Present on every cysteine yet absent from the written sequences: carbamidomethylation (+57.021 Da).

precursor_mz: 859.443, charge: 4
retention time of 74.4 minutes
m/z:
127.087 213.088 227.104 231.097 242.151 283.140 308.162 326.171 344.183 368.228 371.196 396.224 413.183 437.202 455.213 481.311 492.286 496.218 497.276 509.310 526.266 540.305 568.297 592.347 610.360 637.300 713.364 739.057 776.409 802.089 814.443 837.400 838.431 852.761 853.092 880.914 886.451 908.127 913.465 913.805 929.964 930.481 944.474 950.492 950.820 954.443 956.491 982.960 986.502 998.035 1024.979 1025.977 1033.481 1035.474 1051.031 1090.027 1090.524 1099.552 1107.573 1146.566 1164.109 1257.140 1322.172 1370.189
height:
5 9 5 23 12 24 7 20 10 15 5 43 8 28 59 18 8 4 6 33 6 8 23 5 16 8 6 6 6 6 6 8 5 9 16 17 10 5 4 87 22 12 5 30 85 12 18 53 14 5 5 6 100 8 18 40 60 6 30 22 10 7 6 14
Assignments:
* 308.162 = b3-H2O+
* 326.171 = b3+
* 344.183 = internal ITE
* 413.183 = internal PEW
* 437.202 = b4-H2O+
* 455.213 = b4+
* 526.266 = internal PEWL
* 540.305 = a5+
* 568.297 = b5+
* 776.409 = y19+++
* 838.431 = y20+++
* 886.451 = y14++
* 913.805 = y22+++
* 929.964 = y15++
* 930.481 = b23+++
* 956.491 = y23+++
* 986.502 = y16++
* 1051.031 = y17++
* 1090.524 = b9-H2O+
* 1099.552 = y9+
* 1107.573 = y18++
* 1164.109 = y19++
* 1257.140 = y20++
* 1370.189 = y22++
Best hit: (-17.03)-QITEIQPEWLLEISPHYFKPENIEELQK
ID confidence: 90%
Mods: cyclisation to pyroglutamate on the N-terminus | Theoretical neutral mass: 3433.7446 Da | Bonds covered: 13 of 27 | Taxon: Schizosaccharomyces pombe | Observed mass: 3433.743 Da | Residues whose order the peaks leave open: Q1-T3, P7-E8, P15-K19, P20-I23, E24-K28
Looks chimeric with: GPQLITGFSAEEGVHYQNETIQR/3 at m/z 858.76, with b3+ 283.140, b4+ 396.224, b5+ 509.310, b8+ 814.443

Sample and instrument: Source species: Schizosaccharomyces pombe. Sample conditions: strain: h- cwf28-TAP::KanMX4; genotype: Cwf28 C-terminally TAP-tagged; material: tandem affinity purification eluate from cells; treatment: bait: Cwf28-TAP; medium: YE + 5S, 32 °C; extract: tandem affinity purification, tryptic digest. Digestion of the proteins employed trypsin. Measured on LTQ Orbitrap Elite (HCD).